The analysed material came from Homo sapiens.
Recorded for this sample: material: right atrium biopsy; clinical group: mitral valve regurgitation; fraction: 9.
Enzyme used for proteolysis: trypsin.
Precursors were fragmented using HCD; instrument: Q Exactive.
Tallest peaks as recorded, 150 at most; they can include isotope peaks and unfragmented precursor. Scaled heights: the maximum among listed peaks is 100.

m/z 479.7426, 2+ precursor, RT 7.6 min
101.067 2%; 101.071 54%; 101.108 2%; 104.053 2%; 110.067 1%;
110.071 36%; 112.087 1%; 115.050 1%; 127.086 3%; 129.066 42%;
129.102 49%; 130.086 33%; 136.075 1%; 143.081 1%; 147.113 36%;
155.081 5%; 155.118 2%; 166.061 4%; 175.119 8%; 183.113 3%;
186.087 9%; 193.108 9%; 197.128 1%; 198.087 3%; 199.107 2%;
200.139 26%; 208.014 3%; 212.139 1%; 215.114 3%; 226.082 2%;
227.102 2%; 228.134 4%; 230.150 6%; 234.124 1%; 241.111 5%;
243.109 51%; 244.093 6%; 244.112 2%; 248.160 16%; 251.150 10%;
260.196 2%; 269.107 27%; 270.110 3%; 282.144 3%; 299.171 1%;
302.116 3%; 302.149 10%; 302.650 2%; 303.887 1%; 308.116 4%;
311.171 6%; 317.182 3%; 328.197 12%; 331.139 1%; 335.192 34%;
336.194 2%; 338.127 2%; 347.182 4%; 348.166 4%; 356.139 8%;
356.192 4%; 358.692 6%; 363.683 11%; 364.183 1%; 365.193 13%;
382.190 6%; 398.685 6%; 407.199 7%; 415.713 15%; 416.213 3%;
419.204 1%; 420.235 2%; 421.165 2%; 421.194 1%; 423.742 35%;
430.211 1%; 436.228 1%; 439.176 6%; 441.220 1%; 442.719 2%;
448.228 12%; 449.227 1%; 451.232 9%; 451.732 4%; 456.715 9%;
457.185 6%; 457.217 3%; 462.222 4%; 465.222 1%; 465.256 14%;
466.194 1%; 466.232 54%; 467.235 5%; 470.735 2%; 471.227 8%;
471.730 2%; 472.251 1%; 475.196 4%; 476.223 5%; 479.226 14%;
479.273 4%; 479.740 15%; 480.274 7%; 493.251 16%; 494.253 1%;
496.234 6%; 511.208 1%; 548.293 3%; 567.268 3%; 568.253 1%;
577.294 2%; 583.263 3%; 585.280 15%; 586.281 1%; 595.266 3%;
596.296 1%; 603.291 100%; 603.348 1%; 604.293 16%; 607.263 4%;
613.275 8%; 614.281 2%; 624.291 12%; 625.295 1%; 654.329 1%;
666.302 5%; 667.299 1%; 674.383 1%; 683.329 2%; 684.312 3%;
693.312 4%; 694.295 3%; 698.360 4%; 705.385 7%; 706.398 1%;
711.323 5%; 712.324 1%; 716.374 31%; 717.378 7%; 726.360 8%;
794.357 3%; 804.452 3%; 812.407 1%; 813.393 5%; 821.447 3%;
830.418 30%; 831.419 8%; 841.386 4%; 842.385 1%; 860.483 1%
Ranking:
* GANIHMSTK - 0.99
Formula: C39H67N13O13S | Theoretical neutral mass: 957.4702 Da | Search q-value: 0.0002 | Source protein: Ankyrin-2 (ANK2, Q01484) | Location: 685-693 | Protein's organism: Homo sapiens | Neutral mass: 957.471 Da
Interpreted peaks: 101.071 a2, 101.108 imm. K, 104.053 imm. M, 110.071 imm. H, 129.066 b2, 129.102 y1-H2O, 130.086 y1-NH3, 147.113 y1, 186.087 internal AN, 200.139 internal NI-CO, 215.114 a3, 226.082 b3-NH3, 228.134 internal NI, 230.150 y2-H2O, 241.111 internal HM-CO, 243.109 b3, 244.112 b3 13C, 248.160 y2, 251.150 internal IH, 269.107 internal HM, 270.110 internal HM 13C, 299.171 internal ANI, 302.149 y5^2+, 302.650 y5^2+ 13C, 317.182 y3-H2O, 328.197 a4, 335.192 y3, 336.194 y3 13C, 338.127 internal HMS-H2O, 356.139 internal HMS, 356.192 b4, 358.692 y6^2+, 365.193 internal NIH, 382.190 internal IHM, 407.199 y7-NH3^2+, 415.713 y7^2+, 416.213 y7^2+ 13C, 436.228 internal ANIH, 442.719 y8-NH3^2+, 451.232 y8^2+, 451.732 y8^2+ 13C, 457.185 internal HMST, 465.256 a5, 466.232 y4, 467.235 y4 13C, 470.735 p-H2O^2+, 471.227 p-NH3^2+, 471.730 p-NH3^2+ 13C, 476.223 b5-NH3, 479.740 p^2+, 493.251 b5, 494.253 b5 13C, 496.234 internal NIHM, 585.280 y5-H2O, 586.281 y5-H2O 13C, 596.296 a6, 603.291 y5, 604.293 y5 13C, 607.263 b6-NH3, 624.291 b6, 625.295 b6 13C, 683.329 a7, 693.312 b7-H2O, 694.295 b7-NH3, 698.360 y6-H2O, 711.323 b7, 712.324 b7 13C, 716.374 y6, 717.378 y6 13C, 794.357 b8-H2O, 812.407 y7-H2O, 813.393 y7-NH3, 830.418 y7, 831.419 y7 13C